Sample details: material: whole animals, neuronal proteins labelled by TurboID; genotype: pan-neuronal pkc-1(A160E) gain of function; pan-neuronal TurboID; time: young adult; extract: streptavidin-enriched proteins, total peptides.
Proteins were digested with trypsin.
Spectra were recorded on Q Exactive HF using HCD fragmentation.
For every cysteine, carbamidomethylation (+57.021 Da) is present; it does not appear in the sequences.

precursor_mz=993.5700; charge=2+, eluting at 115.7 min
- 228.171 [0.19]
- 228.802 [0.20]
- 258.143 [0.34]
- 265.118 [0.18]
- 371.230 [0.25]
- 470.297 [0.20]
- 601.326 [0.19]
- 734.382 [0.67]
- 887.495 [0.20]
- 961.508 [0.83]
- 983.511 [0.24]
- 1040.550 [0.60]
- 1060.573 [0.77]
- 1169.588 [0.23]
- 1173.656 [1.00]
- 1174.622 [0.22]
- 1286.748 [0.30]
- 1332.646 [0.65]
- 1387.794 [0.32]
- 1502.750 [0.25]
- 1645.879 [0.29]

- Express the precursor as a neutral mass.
  Neutral mass = 2 × (m/z − 1.00728) = 1985.125 Da.

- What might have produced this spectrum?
  LVKEETLLVNIGSLSTGGR 0.99

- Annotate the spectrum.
  int(VK) = 228.171; int(KE) = 258.143; int(IGSL) = 371.230; b4 = 470.297; y8 = 734.382; y17^2+ = 887.495; y10 = 961.508; y11 = 1060.573; y12 = 1173.656; y13 = 1286.748; y14 = 1387.794; y16 = 1645.879